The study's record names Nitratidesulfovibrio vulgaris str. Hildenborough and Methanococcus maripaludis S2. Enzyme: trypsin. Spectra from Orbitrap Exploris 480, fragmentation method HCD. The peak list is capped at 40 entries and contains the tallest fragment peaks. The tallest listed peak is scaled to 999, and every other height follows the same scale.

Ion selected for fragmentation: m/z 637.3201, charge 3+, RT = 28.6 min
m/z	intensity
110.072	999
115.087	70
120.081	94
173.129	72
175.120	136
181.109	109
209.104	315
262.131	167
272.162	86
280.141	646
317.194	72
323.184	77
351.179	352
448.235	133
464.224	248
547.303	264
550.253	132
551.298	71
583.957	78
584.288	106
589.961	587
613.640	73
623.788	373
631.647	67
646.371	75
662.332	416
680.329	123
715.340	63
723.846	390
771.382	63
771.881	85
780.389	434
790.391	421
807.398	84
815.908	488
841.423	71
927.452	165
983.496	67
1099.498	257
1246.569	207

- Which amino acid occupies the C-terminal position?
  It is arginine (R).

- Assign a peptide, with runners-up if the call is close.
  AAHALSIFGDHQDVMAAR
Confidence: 0.99

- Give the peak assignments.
  110.072 [imm(H)]; 280.141 [b3]; 589.961 [y16+++]; 815.908 [y15++]; 780.389 [y14++]; 790.391 [y7]; 662.332 [y6]; 723.846 [y13++]; 623.788 [y11++]; 351.179 [b4]; 209.104 [internal-AH]; 547.303 [y5]; 1099.498 [y10]; 464.224 [y8++]; 1246.569 [y11]; 262.131 [b3-H2O]; 927.452 [y8]; 175.120 [y1]; 448.235 [y4]; 550.253 [y10++]; 680.329 [y12++]; 181.109 [internal-AH-CO]; 120.081 [imm(F)]; 272.162 [internal-ALS]; 771.881 [y14-NH3++]; 807.398 [y15-NH3++]; 323.184 [a4]; 646.371 [b7-H2O]; 613.640 [y17+++]; 317.194 [y3]; 551.298 [b6]; 115.087 [a2]; 983.496 [b10]; 631.647 [p-NH3+++]; 771.382 [y14-H2O++]